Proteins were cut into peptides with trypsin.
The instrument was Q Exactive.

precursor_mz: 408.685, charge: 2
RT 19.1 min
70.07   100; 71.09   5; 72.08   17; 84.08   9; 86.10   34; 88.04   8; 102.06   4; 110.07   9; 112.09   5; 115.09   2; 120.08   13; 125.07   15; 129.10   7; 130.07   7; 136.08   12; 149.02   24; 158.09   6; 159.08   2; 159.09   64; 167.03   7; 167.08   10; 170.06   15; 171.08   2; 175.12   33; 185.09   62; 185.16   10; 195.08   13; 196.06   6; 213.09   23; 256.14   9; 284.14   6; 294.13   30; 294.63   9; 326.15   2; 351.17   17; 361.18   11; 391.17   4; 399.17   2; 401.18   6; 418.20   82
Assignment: DPWGGER - probable, 95%
Chemical formula: C35H49N11O12
Theoretical neutral mass: 815.3562 Da
Intensity explained: 64%
Backbone bonds with an ion: 5 of 6
Peak assignments: P immonium 70.07, a1 88.04, E immonium 102.06, R-NH3 immonium 112.09, y1-NH3 158.09, W immonium 159.09, y1 175.12, a2 185.09, b2-H2O 195.08, b2 213.09, int. PW-CO 256.14, int. PW 284.14, y6++ 351.17, y3 361.18, b3 399.17, y4-NH3 401.18, y4 418.20